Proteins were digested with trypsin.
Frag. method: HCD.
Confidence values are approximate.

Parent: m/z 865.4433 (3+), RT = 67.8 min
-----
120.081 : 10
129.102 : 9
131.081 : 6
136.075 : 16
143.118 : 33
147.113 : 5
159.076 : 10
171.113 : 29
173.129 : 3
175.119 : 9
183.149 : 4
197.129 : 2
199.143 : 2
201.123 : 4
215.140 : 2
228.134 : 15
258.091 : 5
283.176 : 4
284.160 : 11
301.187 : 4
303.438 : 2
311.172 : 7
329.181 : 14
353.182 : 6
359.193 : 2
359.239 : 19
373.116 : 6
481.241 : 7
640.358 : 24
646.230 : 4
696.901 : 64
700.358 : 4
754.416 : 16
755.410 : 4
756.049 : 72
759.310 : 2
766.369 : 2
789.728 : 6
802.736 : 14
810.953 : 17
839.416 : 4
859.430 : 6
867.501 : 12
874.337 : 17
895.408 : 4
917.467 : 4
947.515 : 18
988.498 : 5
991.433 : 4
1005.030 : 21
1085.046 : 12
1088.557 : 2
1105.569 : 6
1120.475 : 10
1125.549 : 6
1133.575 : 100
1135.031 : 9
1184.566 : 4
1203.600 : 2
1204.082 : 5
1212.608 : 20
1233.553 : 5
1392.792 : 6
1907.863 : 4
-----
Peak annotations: y1 +R = 175.12, y3 +LA = 359.24, y6 +PED = 700.36, y11^2 = 640.36, y12 +I = 1392.79, y12^2 = 696.90, y13^2 +D = 754.42, y14^2 +L = 810.95, y15^2 +L = 867.50, y16^2 +C(cam) = 947.52, y17^2 +D = 1005.03, y18^2 +C(cam) = 1085.05, y19^2 +P = 1133.58, y20^3 +T = 789.73, y21^2 +G = 1212.61, b2 +AV = 171.11, b3 +G = 228.13, b4 +T = 329.18, y21-H2O^2 = 1203.60, y21-NH3^2 = 1204.08, b4-H2O = 311.17, a2 = 143.12, a4 = 301.19, p-H2O^3 = 859.43, int. GT-CO = 131.08, int. GT = 159.08, int. VP = 197.13, int. PC(cam) = 258.09, int. PC(cam)D = 373.12, int. PC(cam)DC(cam)L = 646.23
Proposed peptide: AVGTPC(cam)DC(cam)LLDIPNLRVPEDLAR 99%
Molecular formula: C110H184N32O36S2
Share of listed intensity explained: 65%
Bond coverage: 14 of 22
Observed mass: 2593.308 Da
Residues whose order the peaks leave open: A1-V2, P13-V17, P18-D20, L21-A22